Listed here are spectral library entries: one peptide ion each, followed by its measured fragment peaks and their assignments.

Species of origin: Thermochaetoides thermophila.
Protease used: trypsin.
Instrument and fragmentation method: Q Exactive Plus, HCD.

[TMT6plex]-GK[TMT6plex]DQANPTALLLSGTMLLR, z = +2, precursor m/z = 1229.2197
Mz 110.071 Int 122
Mz 136.578 Int 262
Mz 136.585 Int 98
Mz 136.634 Int 393
Mz 136.641 Int 165
Mz 173.467 Int 999
Mz 175.119 Int 348 [y1]
Mz 204.086 Int 88
Mz 230.170 Int 496 [tag ion]
Mz 248.180 Int 100
Mz 376.274 Int 78
Mz 397.351 Int 70
Mz 397.381 Int 86
Mz 505.270 Int 82
Mz 644.450 Int 90 [b2]
Mz 671.378 Int 75 [b9(2+)]
Mz 690.395 Int 103 [y6]
Mz 727.920 Int 217 [b10(2+)]
Mz 758.471 Int 86
Mz 759.475 Int 859 [b3]
Mz 777.425 Int 168 [y7]
Mz 784.462 Int 207 [b11(2+)]
Mz 841.006 Int 118 [b12(2+)]
Mz 858.717 Int 80
Mz 859.544 Int 74
Mz 885.023 Int 71
Mz 887.536 Int 146 [b4]
Mz 890.510 Int 214 [y8]
Mz 904.021 Int 108 [b14-H2O(2+)]
Mz 930.575 Int 92 [a5]
Mz 954.549 Int 128 [b15-H2O(2+)]
Mz 958.572 Int 187 [b5]
Mz 971.556 Int 82
Mz 975.604 Int 69
Mz 1003.593 Int 181 [y9]
Mz 1017.038 Int 67
Mz 1029.577 Int 76
Mz 1040.856 Int 67
Mz 1072.616 Int 533 [b6]
Mz 1086.117 Int 242 [y18(2+)]
Mz 1107.581 Int 71
Mz 1114.633 Int 71
Mz 1116.672 Int 98 [y10]
Mz 1142.654 Int 72
Mz 1151.144 Int 73
Mz 1152.155 Int 81
Mz 1187.722 Int 73 [y11]
Mz 1200.699 Int 71
Mz 1201.165 Int 77
Mz 1207.204 Int 283
Mz 1211.700 Int 103
Mz 1220.206 Int 360 [p-H2O(2+)]
Mz 1220.705 Int 989 [p-NH3(2+)]
Mz 1341.740 Int 103 [b9]
Mz 1385.810 Int 429 [y13]
Mz 1454.836 Int 127 [b10]
Mz 1499.848 Int 140 [y14]
Mz 1570.898 Int 98 [y15]
Mz 1698.956 Int 205 [y16]
Mz 1699.956 Int 242 [y16 iso1]
Mz 1813.971 Int 91 [y17]
Mz 1912.920 Int 70
Mz 1931.070 Int 84
Mz 1931.967 Int 92
Estimated confidence: 99%

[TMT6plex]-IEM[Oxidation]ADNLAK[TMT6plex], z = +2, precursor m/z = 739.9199
Mz 173.464 Int 11
Mz 230.170 Int 106 [tag ion]
Mz 248.180 Int 12
Mz 315.258 Int 44 [a1]
Mz 343.253 Int 41 [b1]
Mz 376.275 Int 52 [y1]
Mz 444.300 Int 27 [a2]
Mz 447.312 Int 37 [y2]
Mz 472.296 Int 43 [b2]
Mz 555.332 Int 11 [b3-CH4SO]
Mz 560.395 Int 13 [y3]
Mz 664.900 Int 41
Mz 674.439 Int 66 [y4]
Mz 698.913 Int 18
Mz 699.408 Int 33
Mz 707.417 Int 85
Mz 707.918 Int 999 [p-CH4SO(2+)]
Mz 730.911 Int 16 [p-H2O(2+)]
Mz 731.410 Int 17 [p-NH3(2+)]
Mz 732.406 Int 36
Mz 789.469 Int 19 [y5]
Mz 805.394 Int 17 [b5]
Mz 855.439 Int 18 [b6-CH4SO]
Mz 860.503 Int 27 [y6]
Mz 943.540 Int 30 [y7-CH4SO]
Mz 968.523 Int 18 [b7-CH4SO]
Mz 1032.533 Int 11
Mz 1038.526 Int 12
Mz 1039.557 Int 24 [b8-CH4SO]
Mz 1072.582 Int 44 [y8-CH4SO]
Mz 1185.666 Int 14
Mz 1256.705 Int 14
Mz 1257.703 Int 51
Mz 1259.712 Int 51
Mz 1260.712 Int 65
Mz 1320.667 Int 22
Mz 1321.683 Int 29
Mz 1324.704 Int 22
Estimated confidence: 99%

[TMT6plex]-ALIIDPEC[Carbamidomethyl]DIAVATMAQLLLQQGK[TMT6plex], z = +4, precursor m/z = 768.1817
Mz 133.043 Int 43 [immonium C(cam)]
Mz 173.465 Int 33
Mz 199.107 Int 24 [internal PE-CO]
Mz 200.102 Int 27 [internal AQ]
Mz 227.102 Int 72 [internal PE]
Mz 229.118 Int 28 [internal ID]
Mz 230.170 Int 34 [tag ion]
Mz 242.149 Int 41 [internal QL]
Mz 276.064 Int 88 [internal C[Carbamidomethyl]D]
Mz 286.121 Int 23
Mz 313.186 Int 33 [internal AQL]
Mz 331.142 Int 34 [internal MAQ]
Mz 336.205 Int 40
Mz 342.129 Int 27 [internal DPE]
Mz 355.233 Int 23 [internal QLL]
Mz 375.169 Int 25 [internal ATMA]
Mz 376.275 Int 75 [y1]
Mz 387.132 Int 28 [internal PEC[Carbamidomethyl]]
Mz 389.148 Int 26 [internal C[Carbamidomethyl]DI]
Mz 411.150 Int 57
Mz 414.291 Int 62 [b2]
Mz 426.271 Int 24 [internal AQLL]
Mz 426.773 Int 25
Mz 432.190 Int 24 [internal TMAQ]
Mz 433.296 Int 448 [y2]
Mz 484.148 Int 24
Mz 491.294 Int 29
Mz 502.159 Int 259 [internal DPEC[Carbamidomethyl]]
Mz 503.225 Int 23
Mz 526.177 Int 24
Mz 527.263 Int 25
Mz 527.374 Int 191 [b3]
Mz 544.329 Int 45 [y3-NH3]
Mz 545.275 Int 35
Mz 561.355 Int 386 [y3]
Mz 615.243 Int 23 [internal PEC[Carbamidomethyl]DI]
Mz 616.311 Int 32
Mz 617.186 Int 119
Mz 628.822 Int 49
Mz 640.458 Int 309 [b4]
Mz 671.400 Int 26 [y4-H2O]
Mz 672.387 Int 115 [y4-NH3]
Mz 685.365 Int 58
Mz 686.280 Int 24 [internal PEC[Carbamidomethyl]DIA]
Mz 689.413 Int 375 [y4]
Mz 720.883 Int 101
Mz 729.395 Int 26
Mz 730.271 Int 26
Mz 754.483 Int 44
Mz 755.485 Int 999 [b5]
Mz 770.416 Int 42
Mz 785.472 Int 29 [y5-NH3]
Mz 786.416 Int 30
Mz 802.497 Int 354 [y5]
Mz 898.555 Int 32 [y6-NH3]
Mz 915.581 Int 198 [y6]
Mz 981.580 Int 243 [b7]
Mz 1028.666 Int 91 [y7]
Mz 1141.606 Int 27 [b8]
Mz 1156.722 Int 49 [y8]
Mz 1227.762 Int 38 [y9]
Mz 1256.638 Int 248 [b9]
Mz 1369.719 Int 25 [b10]
Mz 1440.763 Int 24 [b11]
Estimated confidence: 99%